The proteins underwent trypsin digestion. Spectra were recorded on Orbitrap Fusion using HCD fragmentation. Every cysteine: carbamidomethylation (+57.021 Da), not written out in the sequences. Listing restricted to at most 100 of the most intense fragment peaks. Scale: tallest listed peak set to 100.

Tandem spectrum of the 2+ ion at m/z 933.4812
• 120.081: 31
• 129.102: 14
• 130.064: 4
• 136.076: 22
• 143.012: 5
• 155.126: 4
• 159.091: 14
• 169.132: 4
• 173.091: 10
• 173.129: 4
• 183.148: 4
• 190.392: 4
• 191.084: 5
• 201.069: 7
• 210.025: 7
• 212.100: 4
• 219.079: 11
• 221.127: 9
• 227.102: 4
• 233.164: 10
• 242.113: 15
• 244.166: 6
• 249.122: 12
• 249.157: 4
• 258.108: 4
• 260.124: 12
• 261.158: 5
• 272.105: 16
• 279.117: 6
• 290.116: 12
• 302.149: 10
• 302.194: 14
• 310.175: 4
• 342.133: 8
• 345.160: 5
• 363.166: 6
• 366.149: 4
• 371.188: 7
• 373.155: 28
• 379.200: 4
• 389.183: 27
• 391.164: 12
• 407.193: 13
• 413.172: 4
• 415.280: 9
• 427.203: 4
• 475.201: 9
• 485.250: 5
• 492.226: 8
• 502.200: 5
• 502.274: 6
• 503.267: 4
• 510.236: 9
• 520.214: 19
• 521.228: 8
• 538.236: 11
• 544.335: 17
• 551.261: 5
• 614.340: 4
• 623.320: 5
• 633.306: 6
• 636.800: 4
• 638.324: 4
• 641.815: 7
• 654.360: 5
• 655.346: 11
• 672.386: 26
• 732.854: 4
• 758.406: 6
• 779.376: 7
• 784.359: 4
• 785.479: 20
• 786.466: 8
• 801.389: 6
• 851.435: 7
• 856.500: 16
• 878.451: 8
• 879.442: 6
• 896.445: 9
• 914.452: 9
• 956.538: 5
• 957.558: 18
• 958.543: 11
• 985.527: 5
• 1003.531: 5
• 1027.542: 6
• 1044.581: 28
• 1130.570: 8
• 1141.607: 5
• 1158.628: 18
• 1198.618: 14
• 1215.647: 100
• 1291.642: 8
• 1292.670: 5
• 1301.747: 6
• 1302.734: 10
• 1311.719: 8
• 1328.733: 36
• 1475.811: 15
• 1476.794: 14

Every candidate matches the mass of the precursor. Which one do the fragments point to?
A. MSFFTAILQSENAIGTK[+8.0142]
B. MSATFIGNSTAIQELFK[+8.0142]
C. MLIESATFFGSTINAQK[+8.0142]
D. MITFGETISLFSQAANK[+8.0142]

B fits best. How many b and y ions match? 3 for A, 16 for B, 2 for C and 1 for D.

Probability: 99%
Ions assigned: y1+ 155.13, y2+ 302.19, y3+ 415.28, y5+ 672.39, y6+ 785.48, y7+ 856.50, y8+ 957.56, y9+ 1044.58, y10+ 1158.63, y11+ 1215.65, y12+ 1328.73, y13+ 1475.81, b2+ 219.08, b3+ 290.12, b4+ 391.16, b5+ 538.24, y5-H2O+ 654.36, y5-NH3+ 655.35, y9-NH3+ 1027.54, y10-NH3+ 1141.61, y11-NH3+ 1198.62, y12-NH3+ 1311.72, b2-H2O+ 201.07, b3-H2O+ 272.11, b4-H2O+ 373.16, b5-H2O+ 520.21, b6-H2O+ 633.31, a2+ 191.08, a5+ 510.24, int AT 173.09, int TF-CO 221.13, int FI-CO 233.16, int SAT-H2O 242.11, int TF 249.12, int QE 258.11, int SAT 260.12, int FI 261.16, int SATF 407.19, Imm-F 120.08